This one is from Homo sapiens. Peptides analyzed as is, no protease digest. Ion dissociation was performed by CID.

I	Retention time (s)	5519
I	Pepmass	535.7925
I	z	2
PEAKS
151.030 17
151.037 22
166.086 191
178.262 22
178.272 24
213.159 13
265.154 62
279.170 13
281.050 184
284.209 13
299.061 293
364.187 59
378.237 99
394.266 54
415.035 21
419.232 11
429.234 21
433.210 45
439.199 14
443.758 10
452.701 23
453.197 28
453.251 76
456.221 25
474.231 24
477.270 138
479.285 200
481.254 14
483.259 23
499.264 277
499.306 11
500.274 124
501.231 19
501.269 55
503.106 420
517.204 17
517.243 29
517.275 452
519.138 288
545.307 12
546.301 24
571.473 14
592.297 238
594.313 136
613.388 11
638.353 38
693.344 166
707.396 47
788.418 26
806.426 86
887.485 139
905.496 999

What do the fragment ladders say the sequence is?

Precursor: m/z 535.7925; charge: 2+; neutral mass: 1069.570 Da.

y series, read from the C-terminus, beginning at water plus a proton (19.018):
y1 166.086: +147.068 = F
y2 265.154: +99.068 = V
y3 378.237: +113.083 = L/I
y4 479.285: +101.048 = T
y5 594.313: +115.028 = D
y6 707.396: +113.083 = L/I
Between the last y ion and the whole peptide (MH+): 363.18 = residues left unassigned

b series, N-terminal end first, starting from the mass of a proton (1.007):
b ion 364.187: +363.180 = residues left unassigned
b ion 477.270: +113.083 = L/I
b ion 592.297: +115.027 = D
b ion 693.344: +101.047 = T
b ion 806.426: +113.082 = L/I
b ion 905.496: +99.070 = V
The gap from the last b ion to the whole peptide (MH+, less water) is 147.07, which corresponds to F

The steps fix <gap 363.180>LDTLVF, where a mass stands for residues that they leave open. L = Leu or Ile.

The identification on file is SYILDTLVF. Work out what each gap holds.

SYI weighs 363.179, for the gap of 363.180.
Whole peptide: calculated 1069.570 Da, measured 1069.570.

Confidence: 99%
Peak assignments: 166.086 y1; 213.159 int LV; 265.154 y2; 364.187 b3; 378.237 y3; 429.234 int DTLV; 477.270 b4; 479.285 y4; 592.297 b5; 594.313 y5; 693.344 b6; 707.396 y6; 788.418 b7-H2O; 806.426 b7; 887.485 b8-H2O; 905.496 b8